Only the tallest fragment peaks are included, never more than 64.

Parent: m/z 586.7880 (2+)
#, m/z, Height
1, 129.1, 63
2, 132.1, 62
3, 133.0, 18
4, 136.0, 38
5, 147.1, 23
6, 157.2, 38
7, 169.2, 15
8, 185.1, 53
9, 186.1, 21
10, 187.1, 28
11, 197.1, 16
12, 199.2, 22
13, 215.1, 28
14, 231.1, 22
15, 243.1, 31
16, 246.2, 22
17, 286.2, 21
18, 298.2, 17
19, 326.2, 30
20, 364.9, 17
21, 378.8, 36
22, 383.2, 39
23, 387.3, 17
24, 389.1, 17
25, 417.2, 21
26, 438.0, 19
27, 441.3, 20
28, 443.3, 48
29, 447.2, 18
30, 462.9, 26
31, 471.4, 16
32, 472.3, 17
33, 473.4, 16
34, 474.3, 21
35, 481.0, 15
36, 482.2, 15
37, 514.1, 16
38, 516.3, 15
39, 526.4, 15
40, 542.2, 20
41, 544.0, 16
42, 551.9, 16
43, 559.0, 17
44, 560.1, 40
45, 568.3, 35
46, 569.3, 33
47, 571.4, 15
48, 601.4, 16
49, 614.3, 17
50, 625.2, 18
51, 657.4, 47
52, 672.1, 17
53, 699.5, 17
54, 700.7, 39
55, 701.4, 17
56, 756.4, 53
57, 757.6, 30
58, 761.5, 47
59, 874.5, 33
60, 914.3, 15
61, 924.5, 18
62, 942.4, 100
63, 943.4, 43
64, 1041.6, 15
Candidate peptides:
- IESDDPVEGVL (99%)
PTMs: none
Monoisotopic mass: 1171.5608 Da
Precursor mass error: +0.5 ppm
Share of listed intensity explained: 30%
Cleavages seen: 6 of 10
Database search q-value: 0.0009
From protein: Transcription termination factor Rho (rho, B8I1N0)
Location: 312-322
Observed mass: 1171.561 Da
Cleavage: one end was not made by the enzyme
Stretches of unproven order: I1-E2, S3-D5, E8-G9
Identified fragments: y1 (132.1), a2 (215.1), y2 (231.1), b2 (243.1), y4 or a4 (417.2), y5 (516.3), b5-H2O (542.2), b5 (560.1), b6 (657.4), b7 (756.4), b7 M+1 (757.6), b9 (942.4), b9 M+1 (943.4)

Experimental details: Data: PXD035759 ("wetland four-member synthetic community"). Conditions of this sample: organism: Ruminiclostridium cellulolyticum + Desulfovibrio vulgaris + Methanospirillum hungatei + Methanosaeta concilii; strain: H10 + Hildenborough + JF-1 + GP6; material: cells (quad-culture cell pellet); medium: modified VM medium with 10 g/L cellulose. enzyme=trypsin. How were the spectra acquired? On LTQ Orbitrap Elite, using HCD. Expect fragment mass errors of up to 0.5 m/z.